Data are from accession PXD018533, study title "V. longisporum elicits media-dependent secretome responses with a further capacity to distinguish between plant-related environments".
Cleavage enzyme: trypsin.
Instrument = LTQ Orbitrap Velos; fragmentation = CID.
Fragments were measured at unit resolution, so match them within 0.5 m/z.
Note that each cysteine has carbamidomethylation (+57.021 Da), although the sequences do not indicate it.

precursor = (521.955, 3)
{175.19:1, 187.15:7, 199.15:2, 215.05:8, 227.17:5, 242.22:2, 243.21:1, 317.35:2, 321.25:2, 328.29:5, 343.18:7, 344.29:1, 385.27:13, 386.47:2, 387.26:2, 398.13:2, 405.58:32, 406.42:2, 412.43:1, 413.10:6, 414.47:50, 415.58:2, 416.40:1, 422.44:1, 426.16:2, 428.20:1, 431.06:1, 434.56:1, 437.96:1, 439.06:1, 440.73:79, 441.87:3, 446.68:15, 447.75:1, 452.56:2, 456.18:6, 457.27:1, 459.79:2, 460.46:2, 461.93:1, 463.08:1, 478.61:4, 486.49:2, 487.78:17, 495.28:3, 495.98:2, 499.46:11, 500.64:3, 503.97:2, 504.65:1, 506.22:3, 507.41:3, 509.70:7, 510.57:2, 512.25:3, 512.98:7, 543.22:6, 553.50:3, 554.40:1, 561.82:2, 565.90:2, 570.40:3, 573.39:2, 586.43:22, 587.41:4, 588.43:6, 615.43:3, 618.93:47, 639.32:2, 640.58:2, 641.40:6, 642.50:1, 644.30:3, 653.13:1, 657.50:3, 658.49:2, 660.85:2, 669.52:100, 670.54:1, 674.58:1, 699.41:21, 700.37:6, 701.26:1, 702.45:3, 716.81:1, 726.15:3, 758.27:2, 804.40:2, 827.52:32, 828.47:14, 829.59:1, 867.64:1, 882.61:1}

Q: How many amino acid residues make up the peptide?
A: It contains 14 residues.

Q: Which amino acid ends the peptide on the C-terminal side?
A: Arginine, R.

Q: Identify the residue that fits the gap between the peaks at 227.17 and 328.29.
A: The gap is 101.12, which matches threonine (T), residue mass 101.05.

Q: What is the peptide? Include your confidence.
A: LLTPQESIEHVAAR (confidence 99%)

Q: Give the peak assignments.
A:
y10++ 570.40
y11++ 618.93
y12++ 669.52
y12+++ 446.68
b2 227.17
b3 328.29
b7++ 385.27
a2 199.15

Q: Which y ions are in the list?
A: y10, y11 and y12.

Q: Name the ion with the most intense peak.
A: The ion y12++ accounts for m/z 669.52: the last 12 residues (TPQESIEHVAAR), charge 2+.

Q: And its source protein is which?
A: ubiquitinyl hydrolase 1 (BN1708_008936, A0A0G4N991), residues 314 to 327 (not unique: other genes encoding it, 2).

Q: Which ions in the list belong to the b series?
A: b2, b3 and b7.